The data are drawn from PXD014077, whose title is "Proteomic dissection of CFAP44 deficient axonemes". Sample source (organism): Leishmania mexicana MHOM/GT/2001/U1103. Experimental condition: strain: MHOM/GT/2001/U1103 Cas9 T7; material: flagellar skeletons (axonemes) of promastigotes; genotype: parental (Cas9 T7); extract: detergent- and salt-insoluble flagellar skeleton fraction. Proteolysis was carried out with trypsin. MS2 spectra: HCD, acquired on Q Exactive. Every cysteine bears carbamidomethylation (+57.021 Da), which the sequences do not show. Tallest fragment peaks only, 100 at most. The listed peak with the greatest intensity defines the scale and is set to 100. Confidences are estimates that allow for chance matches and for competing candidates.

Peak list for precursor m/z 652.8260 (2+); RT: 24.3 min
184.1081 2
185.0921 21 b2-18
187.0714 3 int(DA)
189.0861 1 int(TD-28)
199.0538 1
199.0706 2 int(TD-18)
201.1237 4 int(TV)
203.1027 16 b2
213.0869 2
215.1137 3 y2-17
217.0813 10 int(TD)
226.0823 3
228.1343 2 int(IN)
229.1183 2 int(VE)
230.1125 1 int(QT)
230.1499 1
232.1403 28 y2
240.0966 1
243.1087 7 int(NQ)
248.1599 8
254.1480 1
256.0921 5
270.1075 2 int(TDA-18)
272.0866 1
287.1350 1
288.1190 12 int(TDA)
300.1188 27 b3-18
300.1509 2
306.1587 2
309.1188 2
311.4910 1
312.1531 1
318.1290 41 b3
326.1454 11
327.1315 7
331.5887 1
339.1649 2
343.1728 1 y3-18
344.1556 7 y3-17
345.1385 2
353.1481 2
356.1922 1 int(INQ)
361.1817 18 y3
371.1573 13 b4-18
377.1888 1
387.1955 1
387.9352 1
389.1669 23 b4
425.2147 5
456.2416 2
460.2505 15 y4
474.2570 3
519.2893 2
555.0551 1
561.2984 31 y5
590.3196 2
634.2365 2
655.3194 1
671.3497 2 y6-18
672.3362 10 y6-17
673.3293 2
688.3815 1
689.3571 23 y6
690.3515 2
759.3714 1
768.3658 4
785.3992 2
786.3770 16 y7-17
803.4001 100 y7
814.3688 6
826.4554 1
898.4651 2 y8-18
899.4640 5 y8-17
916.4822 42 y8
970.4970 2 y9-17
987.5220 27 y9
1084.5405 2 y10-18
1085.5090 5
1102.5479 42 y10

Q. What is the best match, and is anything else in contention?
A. TTDAINQTVEGR
Probability: 0.99

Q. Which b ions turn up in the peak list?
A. b2, b3 and b4.

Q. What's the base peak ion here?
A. Peak at m/z 803.4001, assigned y7: the last 7 residues (NQTVEGR), charge 1+.

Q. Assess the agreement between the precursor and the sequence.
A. +0.5 ppm, based on a calculated m/z of 652.8257.

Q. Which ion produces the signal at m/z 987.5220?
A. The signal at m/z 987.5220 corresponds to y9, namely the last 9 residues (AINQTVEGR), charge 1+.